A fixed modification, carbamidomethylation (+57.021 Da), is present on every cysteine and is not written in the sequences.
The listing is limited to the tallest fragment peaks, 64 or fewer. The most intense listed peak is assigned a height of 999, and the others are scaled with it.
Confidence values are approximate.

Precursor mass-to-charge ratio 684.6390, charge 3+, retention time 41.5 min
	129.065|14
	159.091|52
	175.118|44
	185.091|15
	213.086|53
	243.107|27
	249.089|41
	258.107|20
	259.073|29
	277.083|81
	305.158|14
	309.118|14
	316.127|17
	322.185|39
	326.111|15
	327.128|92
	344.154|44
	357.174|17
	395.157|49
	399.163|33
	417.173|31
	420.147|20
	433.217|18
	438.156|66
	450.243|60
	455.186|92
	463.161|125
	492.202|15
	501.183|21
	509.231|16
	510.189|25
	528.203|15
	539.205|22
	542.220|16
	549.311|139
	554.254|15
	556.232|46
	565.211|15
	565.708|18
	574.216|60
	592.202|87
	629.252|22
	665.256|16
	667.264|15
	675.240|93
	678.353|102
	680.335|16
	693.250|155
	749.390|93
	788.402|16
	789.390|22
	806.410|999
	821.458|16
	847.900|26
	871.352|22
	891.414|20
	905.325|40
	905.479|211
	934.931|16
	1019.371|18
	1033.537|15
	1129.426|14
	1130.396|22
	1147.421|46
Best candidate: M[Oxidation]EWETPDNQVGAEVQFR, confident, 99%
Elemental formula: C88H130N24O31S
Mass error: -5.0 ppm
Explained intensity: 84%
Backbone bonds with an ion: 14 of 16
Protein match: Interleukin-12 receptor subunit beta-1 (IL12RB1, P42701)
Residues: 157-173
Precursor neutral mass: 2050.895 Da
Order taken from the database: M1-E2, P6-D7
Marked peaks:
175.12	y1+ +R
322.19	y2+ +F
450.24	y3+ +Q
549.31	y4+ +V
678.35	y5+ +E
749.39	y6+ +A
806.41	y7+ +G
905.48	y8+ +V
1033.54	y9+ +Q
680.34	y12++ +PDN
277.08	b2+ +M[Oxidation]E
463.16	b3+ +W
592.20	b4+ +E
693.25	b5+ +T
905.33	b7+ +PD
1019.37	b8+ +N
1147.42	b9+ +Q
305.16	y2-NH3+
433.22	y3-NH3+
788.40	y7-H2O+
789.39	y7-NH3+
213.09	b2-CH4SO+
259.07	b2-H2O+
399.16	b3-CH4SO+
528.20	b4-CH4SO+
629.25	b5-CH4SO+
675.24	b5-H2O+
1129.43	b9-H2O+
1130.40	b9-NH3+
249.09	a2+
665.26	a5+
129.07	internal-GA
243.11	internal-NQ
258.11	internal-GAE
316.13	internal-EW
327.13	internal-PDN
357.17	internal-EVQ
417.17	internal-WET
455.19	internal-PDNQ
554.25	internal-PDNQV
159.09	W immonium

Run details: Material from Homo sapiens was analysed. Proteolysis was carried out with trypsin. The fragmentation method was HCD.